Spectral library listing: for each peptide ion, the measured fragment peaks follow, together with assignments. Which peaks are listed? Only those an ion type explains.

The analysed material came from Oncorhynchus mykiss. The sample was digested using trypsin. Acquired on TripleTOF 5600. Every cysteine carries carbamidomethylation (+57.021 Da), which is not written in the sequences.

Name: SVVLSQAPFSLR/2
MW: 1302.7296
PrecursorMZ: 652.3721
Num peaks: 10
213.16 7 internal VL
286.18 22 b3
358.21 8 y3-NH3
619.35 43 y5
690.39 33 y6
818.45 16 y7
905.48 100 y8
1001.54 7 y9-NH3
1018.57 63 y9
1117.63 20 y10
Posterior probability: 99%

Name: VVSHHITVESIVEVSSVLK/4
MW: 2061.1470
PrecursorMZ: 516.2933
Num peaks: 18
260.20 23 y2
423.24 12 b4
437.25 12 b8++
446.29 20 y4
532.30 20 a5
533.33 97 y5
536.29 37 b10-H2O++
545.29 44 b10++
560.29 23 b5
632.39 70 y6
673.38 41 b6
761.44 100 y7
860.51 20 y8
873.51 15 b8
1002.53 21 b9
1071.55 67 b10-H2O
1089.58 20 b10
1184.62 14 b11-H2O
Posterior probability: 99%

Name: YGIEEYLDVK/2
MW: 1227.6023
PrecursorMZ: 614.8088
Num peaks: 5
361.21 49 y3
637.35 50 y5
766.40 40 y6
895.43 100 y7
1065.55 52 y9
Posterior probability: 99%

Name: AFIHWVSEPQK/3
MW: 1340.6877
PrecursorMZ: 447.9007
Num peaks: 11
219.12 36 b2
235.14 16 b4++
275.17 26 y2
372.22 58 y3
437.23 31 y7++
588.31 39 y5
687.36 52 y6
873.44 100 y7
1010.52 16 y8
1123.59 80 y9
1270.65 57 y10
Posterior probability: 99%